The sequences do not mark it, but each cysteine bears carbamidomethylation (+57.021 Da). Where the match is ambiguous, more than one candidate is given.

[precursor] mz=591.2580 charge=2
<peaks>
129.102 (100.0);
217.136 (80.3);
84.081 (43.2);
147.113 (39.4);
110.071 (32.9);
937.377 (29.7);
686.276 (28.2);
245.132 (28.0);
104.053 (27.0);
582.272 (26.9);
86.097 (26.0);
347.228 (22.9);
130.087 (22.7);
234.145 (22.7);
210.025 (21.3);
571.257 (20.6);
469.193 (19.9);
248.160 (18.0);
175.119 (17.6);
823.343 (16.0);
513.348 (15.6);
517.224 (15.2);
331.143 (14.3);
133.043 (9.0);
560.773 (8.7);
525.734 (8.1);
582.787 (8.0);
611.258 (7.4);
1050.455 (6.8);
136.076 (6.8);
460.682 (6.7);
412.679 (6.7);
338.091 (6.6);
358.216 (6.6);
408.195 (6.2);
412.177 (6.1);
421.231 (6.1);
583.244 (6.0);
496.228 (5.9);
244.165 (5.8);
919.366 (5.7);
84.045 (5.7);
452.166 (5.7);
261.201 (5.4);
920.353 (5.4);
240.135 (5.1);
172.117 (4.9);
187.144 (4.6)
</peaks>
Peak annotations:
84.08: immonium K-NH3
86.10: immonium L/I
104.05: immonium M
110.07: immonium H
129.10: y(1)-H2O
130.09: y(1)-NH3
133.04: immonium C(cam)
136.08: immonium Y
147.11: y(1)
217.14: a(2)
245.13: b(2)
248.16: y(2)
408.20: y(3)
412.18: y(6)²⁺
460.68: y(7)-NH3²⁺
469.19: y(7)²⁺
496.23: b(4)
517.22: y(8)-NH3²⁺
525.73: y(8)²⁺
571.26: y(4)
611.26: b(5)
686.28: y(5)
823.34: y(6)
919.37: y(7)-H2O
920.35: y(7)-NH3
937.38: y(7)
1050.46: y(8)
Suggested sequence: MLNHDYCTK
P(correct): 99%
Other candidates: n/a
Modifications: only the fixed ones
Theoretical neutral mass: 1180.5005 Da
Mass error: +0.8 ppm
Matched intensity: 73%
Cleavages seen: 8 of 8
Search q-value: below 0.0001
Observed mass: 1180.501 Da
Order taken from the database: none

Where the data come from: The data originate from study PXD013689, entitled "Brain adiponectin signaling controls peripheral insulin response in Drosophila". Organism: Drosophila melanogaster. The sample: material: whole larvae lysate; extract: anti-Myc immunoprecipitation. Digestion: trypsin. Acquisition instrument: Q Exactive.